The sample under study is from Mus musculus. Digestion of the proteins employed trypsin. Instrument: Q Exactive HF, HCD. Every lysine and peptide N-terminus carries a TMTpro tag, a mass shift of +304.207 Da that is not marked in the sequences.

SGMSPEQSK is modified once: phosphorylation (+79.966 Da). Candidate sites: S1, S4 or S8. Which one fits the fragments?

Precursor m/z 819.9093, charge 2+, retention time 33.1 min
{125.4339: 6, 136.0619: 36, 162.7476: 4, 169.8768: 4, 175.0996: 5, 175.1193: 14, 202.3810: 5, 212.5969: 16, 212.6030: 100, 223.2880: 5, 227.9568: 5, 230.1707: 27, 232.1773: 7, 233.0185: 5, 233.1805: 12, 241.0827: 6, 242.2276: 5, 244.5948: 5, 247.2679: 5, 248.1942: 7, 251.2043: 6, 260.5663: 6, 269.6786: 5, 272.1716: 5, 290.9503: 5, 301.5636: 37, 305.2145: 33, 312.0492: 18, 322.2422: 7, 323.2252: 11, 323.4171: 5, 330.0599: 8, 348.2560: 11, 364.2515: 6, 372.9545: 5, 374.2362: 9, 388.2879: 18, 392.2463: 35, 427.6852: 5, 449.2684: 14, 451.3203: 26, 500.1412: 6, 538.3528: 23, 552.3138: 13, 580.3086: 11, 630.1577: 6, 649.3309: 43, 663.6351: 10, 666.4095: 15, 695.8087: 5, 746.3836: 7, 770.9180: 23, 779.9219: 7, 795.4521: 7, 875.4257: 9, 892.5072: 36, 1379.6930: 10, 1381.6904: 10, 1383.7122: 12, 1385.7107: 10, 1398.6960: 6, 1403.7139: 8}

b(1) at 392.2463, b(2) at 449.2684 and b(3) at 580.3086 will fit S4 but will not fit S1. The evidence from y(2) at 538.3528, y(3) at 666.4095 and y(5) at 892.5072 fits S4 and not S8. Position of the modification: S4. Written out: SGMS[Phospho]PEQSK.

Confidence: 0.99
Matched peaks: 451.3203 is y(1); 538.3528 is y(2); 666.4095 is y(3); 795.4521 is y(4); 892.5072 is y(5); 392.2463 is b(1); 449.2684 is b(2); 580.3086 is b(3); 649.3309 is b(4)-H3PO4; 746.3836 is b(5)-H3PO4; 875.4257 is b(6)-H3PO4; 364.2515 is a(1); 552.3138 is a(3); 770.9180 is prec-H3PO4++; 305.2145 is cleaved tag